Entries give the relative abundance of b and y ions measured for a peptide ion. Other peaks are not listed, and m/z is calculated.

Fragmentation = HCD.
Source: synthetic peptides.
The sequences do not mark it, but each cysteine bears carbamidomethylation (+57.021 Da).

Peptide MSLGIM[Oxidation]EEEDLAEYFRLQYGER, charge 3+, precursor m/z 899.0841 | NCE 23
(219.080 6) b2+
(389.185 18) b4+
(502.269 12) b5+
(772.896 6) y12++
(830.410 6) y13++
(894.931 18) y14++
(959.453 24) y15++
(1023.974 47) y16++
(1097.491 100) y17++
(1154.034 18) y18++
(1182.544 71) y19++
(1239.086 12) y20++
(1282.602 12) y21++

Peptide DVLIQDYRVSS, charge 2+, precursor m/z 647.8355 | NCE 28
(106.050 2) y1+
(193.082 8) y2+
(215.103 65) b2+
(292.150 2) y3+
(328.187 89) b3+
(427.704 8) y7++
(441.271 13) b4+
(448.251 8) y4+
(484.246 9) y8++
(502.264 4) b8++
(540.788 7) y9++
(611.315 24) y5+
(726.342 31) y6+
(854.400 100) y7+
(967.484 46) y8+
(1003.521 5) b8+
(1080.568 17) y9+
(1102.589 5) b9+
(1189.621 1) b10+

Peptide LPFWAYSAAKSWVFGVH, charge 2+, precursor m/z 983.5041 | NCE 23
(156.077 100) y1+
(211.144 6) b2+
(255.145 11) y2+
(312.167 30) y3+
(358.213 10) b3+
(459.235 35) y4+
(544.292 13) b4+
(558.303 11) y5+
(594.812 3) y11++
(615.329 20) b5+
(676.343 2) y12++
(711.862 4) y13++
(744.383 8) y6+
(778.392 18) b6+
(804.902 15) y14++
(831.415 21) y7+
(856.435 8) b15++
(865.424 6) b7+
(878.436 23) y15++
(905.969 34) b16++
(926.962 34) y16++
(936.461 10) b8+
(959.510 15) y8+
(1007.499 17) b9+
(1030.547 18) y9+
(1101.584 13) y10+
(1135.594 15) b10+
(1188.616 19) y11+
(1222.625 5) b11+
(1351.679 18) y12+
(1408.705 4) b12+
(1422.716 12) y13+
(1507.773 11) b13+
(1608.796 3) y14+
(1654.842 8) b14+
(1810.932 25) b16+

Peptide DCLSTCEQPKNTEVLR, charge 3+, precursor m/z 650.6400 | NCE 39
(175.119 25) y1+
(276.065 52) b2+
(288.203 5) y2+
(387.271 10) y3+
(389.149 2) b3+
(430.253 2) y7++
(478.780 6) y8++
(516.314 5) y4+
(542.809 1) y9++
(607.330 1) y10++
(617.362 12) y5+
(687.346 8) y11++
(731.405 23) y6+
(737.870 6) y12++
(781.386 10) y13++
(837.928 2) y14++
(859.500 10) y7+
(956.552 100) y8+
(1084.611 12) y9+
(1213.654 9) y10+
(1373.684 4) y11+

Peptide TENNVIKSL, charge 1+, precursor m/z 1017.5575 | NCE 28
(231.098 4) b2+
(345.140 5) b3+
(347.229 31) y3+
(459.183 35) b4+
(460.313 22) y4+
(558.252 100) b5+
(559.381 6) y5+
(671.336 34) b6+
(673.424 5) y6+
(787.467 10) y7+
(799.431 7) b7+
(886.463 35) b8+